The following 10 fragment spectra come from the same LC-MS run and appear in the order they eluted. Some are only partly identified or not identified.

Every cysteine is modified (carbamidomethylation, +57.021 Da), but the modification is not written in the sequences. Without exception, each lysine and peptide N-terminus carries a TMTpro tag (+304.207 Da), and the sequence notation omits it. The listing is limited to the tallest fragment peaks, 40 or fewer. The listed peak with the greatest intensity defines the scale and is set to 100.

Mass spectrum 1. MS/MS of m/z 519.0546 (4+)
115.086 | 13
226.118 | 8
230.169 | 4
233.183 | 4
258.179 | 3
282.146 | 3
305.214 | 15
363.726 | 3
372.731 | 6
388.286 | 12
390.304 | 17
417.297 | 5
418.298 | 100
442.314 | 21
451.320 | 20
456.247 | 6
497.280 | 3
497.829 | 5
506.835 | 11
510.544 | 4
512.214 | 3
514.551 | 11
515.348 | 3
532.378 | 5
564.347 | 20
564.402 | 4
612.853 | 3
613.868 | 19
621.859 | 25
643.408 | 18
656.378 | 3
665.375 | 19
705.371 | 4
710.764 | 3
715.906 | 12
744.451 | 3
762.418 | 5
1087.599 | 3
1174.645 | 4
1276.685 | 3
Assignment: LPQTSDDEKK
Certainty: firm
Lower-ranked matches: nothing close
Peak identities: 226.118 is int. PQ, 305.214 is tag ion, 390.304 is a1, 418.298 is b1, 442.314 is y2(2+), 451.320 is y1, 497.829 is y3-H2O(2+), 506.835 is y3(2+), 514.551 is parent-H2O(4+), 515.348 is b2, 564.347 is y4(2+), 612.853 is y5-H2O(2+), 621.859 is y5(2+), 643.408 is b3, 656.378 is y6-H2O(2+), 665.375 is y6(2+), 715.906 is y7(2+), 744.451 is b4

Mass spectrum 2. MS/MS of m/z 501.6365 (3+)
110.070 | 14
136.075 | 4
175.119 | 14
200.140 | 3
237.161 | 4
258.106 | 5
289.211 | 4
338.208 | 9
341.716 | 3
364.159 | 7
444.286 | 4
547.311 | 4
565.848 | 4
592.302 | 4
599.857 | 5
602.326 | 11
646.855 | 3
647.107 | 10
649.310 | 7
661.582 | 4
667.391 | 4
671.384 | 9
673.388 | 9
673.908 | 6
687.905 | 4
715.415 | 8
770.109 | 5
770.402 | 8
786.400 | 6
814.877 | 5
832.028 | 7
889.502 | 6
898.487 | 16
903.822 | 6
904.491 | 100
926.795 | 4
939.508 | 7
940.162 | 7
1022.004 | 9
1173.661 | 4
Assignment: RVDLLEQVAR
Certainty: good
Lower-ranked matches: nothing close
Peak identities: 175.119 is y1, 338.208 is b3(2+), 602.326 is y5, 715.415 is y6

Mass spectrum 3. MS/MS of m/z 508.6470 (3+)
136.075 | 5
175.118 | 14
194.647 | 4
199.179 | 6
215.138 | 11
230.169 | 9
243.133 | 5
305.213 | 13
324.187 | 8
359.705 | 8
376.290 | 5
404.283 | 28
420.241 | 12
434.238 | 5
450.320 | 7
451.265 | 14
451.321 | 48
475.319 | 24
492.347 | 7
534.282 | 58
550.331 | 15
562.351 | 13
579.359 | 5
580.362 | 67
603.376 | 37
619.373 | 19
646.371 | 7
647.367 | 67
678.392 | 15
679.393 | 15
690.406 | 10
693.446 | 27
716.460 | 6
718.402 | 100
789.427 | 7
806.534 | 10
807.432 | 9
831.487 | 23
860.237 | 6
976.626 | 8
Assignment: DNLAILEK
Certainty: firm
Lower-ranked matches: nothing close
Peak identities: 215.138 is int. LE-CO, 243.133 is int. LE, 305.213 is tag ion, 420.241 is b1, 451.321 is y1, 534.282 is b2, 562.351 is y2-H2O, 580.362 is y2, 619.373 is a3, 647.367 is b3, 690.406 is a4, 693.446 is y3, 718.402 is b4, 806.534 is y4, 831.487 is b5
Another precursor seems to contribute: VAQLEQVYIR, 3+, precursor 508.30. Ions: 175.118 is y1, 451.265 is y3, 475.319 is b2, 550.331 is y4, 603.376 is b3, 678.392 is y5, 716.460 is b4, 807.432 is y6

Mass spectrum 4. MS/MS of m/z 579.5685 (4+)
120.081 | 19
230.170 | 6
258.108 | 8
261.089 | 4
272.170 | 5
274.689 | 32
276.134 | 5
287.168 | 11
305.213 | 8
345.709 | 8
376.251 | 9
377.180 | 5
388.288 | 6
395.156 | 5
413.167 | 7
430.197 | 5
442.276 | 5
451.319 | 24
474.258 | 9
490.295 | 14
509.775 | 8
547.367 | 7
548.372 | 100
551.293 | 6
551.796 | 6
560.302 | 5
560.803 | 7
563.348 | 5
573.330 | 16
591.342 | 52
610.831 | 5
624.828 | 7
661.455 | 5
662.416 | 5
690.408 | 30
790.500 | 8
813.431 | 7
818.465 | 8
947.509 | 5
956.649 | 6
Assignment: ANTVQEATFQMELPK
Certainty: firm
Lower-ranked matches: nothing close
Peak identities: 120.081 is immonium F, 258.108 is int. QE, 261.089 is int. ME, 274.689 is y2(2+), 276.134 is int. FQ, 305.213 is tag ion, 376.251 is b1, 377.180 is int. TFQ, 451.319 is y1, 490.295 is b2, 548.372 is y2, 563.348 is a3, 573.330 is b3-H2O, 591.342 is b3, 661.455 is y3, 662.416 is a4, 690.408 is b4, 790.500 is y4, 813.431 is y11(2+), 818.465 is b5, 947.509 is b6

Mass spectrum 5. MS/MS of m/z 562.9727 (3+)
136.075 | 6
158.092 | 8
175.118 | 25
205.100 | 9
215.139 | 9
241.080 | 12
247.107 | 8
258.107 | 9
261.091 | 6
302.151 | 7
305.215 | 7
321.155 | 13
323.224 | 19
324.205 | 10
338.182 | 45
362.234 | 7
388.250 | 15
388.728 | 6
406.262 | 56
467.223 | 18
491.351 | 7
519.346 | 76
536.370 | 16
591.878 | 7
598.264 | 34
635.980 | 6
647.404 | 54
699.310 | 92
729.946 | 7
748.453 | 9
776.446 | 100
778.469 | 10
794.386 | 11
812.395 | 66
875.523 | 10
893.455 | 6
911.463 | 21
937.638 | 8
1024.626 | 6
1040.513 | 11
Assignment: TLQEVLTMEYR
Certainty: firm
Lower-ranked matches: nothing close
Peak identities: 136.075 is immonium Y, 158.092 is y1-NH3, 175.118 is y1, 215.139 is int. LT, 258.107 is int. QE, 261.091 is int. ME, 305.215 is tag ion, 321.155 is y2-NH3, 338.182 is y2, 406.262 is b1, 467.223 is y3, 491.351 is a2, 519.346 is b2, 598.264 is y4, 647.404 is b3, 699.310 is y5, 748.453 is a4, 776.446 is b4, 794.386 is y6-H2O, 812.395 is y6, 875.523 is b5, 893.455 is y7-H2O, 911.463 is y7, 1040.513 is y8

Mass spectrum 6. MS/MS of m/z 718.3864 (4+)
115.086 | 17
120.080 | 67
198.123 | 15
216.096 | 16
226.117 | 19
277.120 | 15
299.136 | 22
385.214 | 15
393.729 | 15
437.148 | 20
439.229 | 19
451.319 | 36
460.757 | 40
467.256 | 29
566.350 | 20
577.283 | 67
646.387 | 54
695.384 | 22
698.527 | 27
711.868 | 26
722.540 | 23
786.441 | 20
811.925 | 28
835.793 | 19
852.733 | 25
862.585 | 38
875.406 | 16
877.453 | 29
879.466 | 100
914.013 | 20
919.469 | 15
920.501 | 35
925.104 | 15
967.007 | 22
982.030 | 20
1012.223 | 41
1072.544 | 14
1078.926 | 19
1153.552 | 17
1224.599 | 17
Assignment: INNACFEAVVVTNTIPQEDK
Certainty: good
Lower-ranked matches: nothing close
Peak identities: 120.080 is immonium F, 437.148 is int. CFE, 451.319 is y1, 460.757 is y5(2+), 566.350 is y2, 646.387 is b3, 695.384 is y3, 877.453 is b5, 920.501 is y5, 1153.552 is b7, 1224.599 is b8

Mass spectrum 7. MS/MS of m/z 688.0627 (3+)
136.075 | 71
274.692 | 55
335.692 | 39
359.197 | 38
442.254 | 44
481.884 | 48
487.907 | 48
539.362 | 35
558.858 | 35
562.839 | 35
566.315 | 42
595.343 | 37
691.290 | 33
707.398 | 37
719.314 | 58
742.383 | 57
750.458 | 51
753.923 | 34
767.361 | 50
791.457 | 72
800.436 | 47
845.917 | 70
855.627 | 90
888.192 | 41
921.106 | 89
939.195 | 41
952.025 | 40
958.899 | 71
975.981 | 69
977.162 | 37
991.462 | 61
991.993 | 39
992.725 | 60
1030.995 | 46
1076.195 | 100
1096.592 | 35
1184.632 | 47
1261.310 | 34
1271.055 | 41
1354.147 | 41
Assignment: MLELSAPELEPPK
Certainty: tentative
Lower-ranked matches: nothing close
Peak identities: 274.692 is y2(2+), 791.457 is b4

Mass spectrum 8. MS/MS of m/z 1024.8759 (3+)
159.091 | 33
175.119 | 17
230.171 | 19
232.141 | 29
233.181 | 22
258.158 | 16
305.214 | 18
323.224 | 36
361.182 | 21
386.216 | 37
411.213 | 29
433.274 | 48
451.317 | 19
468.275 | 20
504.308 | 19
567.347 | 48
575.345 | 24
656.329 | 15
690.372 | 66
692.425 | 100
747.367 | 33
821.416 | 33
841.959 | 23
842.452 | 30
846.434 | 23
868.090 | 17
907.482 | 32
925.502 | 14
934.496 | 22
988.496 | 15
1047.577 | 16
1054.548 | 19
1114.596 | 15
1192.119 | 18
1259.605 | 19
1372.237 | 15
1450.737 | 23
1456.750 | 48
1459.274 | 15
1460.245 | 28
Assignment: YVGPADFQEGTWVGVELDLPSGK
Certainty: good
Lower-ranked matches: nothing close
Peak identities: 159.091 is immonium W, 305.214 is tag ion, 451.317 is y1, 468.275 is b1, 567.347 is b2, 692.425 is y4, 907.482 is b6, 1054.548 is b7

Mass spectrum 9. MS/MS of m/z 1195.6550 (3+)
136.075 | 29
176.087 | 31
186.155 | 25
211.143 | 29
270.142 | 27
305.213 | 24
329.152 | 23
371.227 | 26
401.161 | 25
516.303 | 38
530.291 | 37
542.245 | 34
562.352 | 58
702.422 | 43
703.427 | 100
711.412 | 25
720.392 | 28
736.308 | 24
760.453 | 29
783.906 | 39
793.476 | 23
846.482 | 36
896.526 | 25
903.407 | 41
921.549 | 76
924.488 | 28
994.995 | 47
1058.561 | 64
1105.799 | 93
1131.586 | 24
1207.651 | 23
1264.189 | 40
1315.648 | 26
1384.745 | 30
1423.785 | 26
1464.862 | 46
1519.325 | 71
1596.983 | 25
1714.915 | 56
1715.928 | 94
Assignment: GEVLPEEITEESLEESVGKPLYLIFR
Certainty: good
Lower-ranked matches: nothing close
Peak identities: 136.075 is immonium Y, 305.213 is tag ion, 562.352 is a3, 703.427 is b4, 711.412 is y5, 921.549 is y7, 1058.561 is b7, 1207.651 is y18(2+), 1264.189 is y19(2+), 1596.983 is y11

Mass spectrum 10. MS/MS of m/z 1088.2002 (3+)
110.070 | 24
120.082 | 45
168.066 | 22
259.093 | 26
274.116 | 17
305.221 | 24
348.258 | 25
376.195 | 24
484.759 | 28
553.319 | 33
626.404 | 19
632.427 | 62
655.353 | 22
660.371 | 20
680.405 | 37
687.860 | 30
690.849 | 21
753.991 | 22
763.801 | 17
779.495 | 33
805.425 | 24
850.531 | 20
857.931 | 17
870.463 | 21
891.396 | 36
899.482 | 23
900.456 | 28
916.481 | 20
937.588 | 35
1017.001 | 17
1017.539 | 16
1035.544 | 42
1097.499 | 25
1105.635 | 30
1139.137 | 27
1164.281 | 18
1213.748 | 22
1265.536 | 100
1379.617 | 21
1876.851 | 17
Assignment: TILFASWDAEEFGLLGSTEWAEENSR
Certainty: tentative
Lower-ranked matches: nothing close
Peak identities: 120.082 is immonium F, 376.195 is y3, 632.427 is b3, 779.495 is b4, 850.531 is b5, 891.396 is y7, 1105.635 is b7-H2O, 1265.536 is y11

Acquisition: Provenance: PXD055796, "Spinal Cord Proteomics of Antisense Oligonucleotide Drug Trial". The biological material was derived from Homo sapiens. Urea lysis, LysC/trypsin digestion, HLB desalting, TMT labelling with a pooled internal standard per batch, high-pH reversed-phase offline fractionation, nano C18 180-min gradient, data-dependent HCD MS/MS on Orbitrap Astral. Sample conditions: run type: fraction series; material: spinal cord tissue; extract: high-pH reversed-phase peptide fraction; fraction: 86. Digested with trypsin. The spectra come from Orbitrap Astral, and fragmentation was by HCD.